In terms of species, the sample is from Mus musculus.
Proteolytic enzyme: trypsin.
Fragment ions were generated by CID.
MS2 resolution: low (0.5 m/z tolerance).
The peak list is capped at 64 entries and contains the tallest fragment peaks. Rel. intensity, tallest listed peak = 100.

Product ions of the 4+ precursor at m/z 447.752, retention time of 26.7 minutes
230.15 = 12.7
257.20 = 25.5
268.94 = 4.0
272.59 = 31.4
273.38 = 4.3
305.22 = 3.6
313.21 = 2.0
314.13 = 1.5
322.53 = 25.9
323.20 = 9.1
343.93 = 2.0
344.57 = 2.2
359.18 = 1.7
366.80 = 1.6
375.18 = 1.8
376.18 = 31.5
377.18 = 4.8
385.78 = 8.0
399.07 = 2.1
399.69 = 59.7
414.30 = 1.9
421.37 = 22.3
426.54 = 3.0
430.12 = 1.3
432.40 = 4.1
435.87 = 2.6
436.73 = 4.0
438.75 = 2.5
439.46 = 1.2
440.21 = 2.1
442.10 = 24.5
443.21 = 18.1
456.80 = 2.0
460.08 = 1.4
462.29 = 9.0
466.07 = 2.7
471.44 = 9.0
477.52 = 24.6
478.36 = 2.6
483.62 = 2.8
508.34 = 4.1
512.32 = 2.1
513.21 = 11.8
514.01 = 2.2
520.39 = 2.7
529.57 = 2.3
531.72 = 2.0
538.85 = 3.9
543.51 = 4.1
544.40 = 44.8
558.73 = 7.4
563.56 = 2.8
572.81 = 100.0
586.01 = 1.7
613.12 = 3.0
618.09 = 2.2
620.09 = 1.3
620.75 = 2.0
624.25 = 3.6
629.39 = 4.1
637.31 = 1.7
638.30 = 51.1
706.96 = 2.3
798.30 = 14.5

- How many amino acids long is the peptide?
  11 residues in total.

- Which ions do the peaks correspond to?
  376.18  y1
257.20  y2(2+)
477.52  y10(3+)
508.34  b7(2+)
572.81  b8(2+)
638.30  b9(2+)
442.10  b2-18 or y5-18(2+)
513.21  y2 or b3-18
377.18  y1 M+1

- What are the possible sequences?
  [TMT6plex]-ETASLRQEMHK[TMT6plex]
Conf.: 0.99

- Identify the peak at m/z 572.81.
  At m/z 572.81: b8(2+), corresponding to the first 8 residues (ETASLRQE), charge 2+.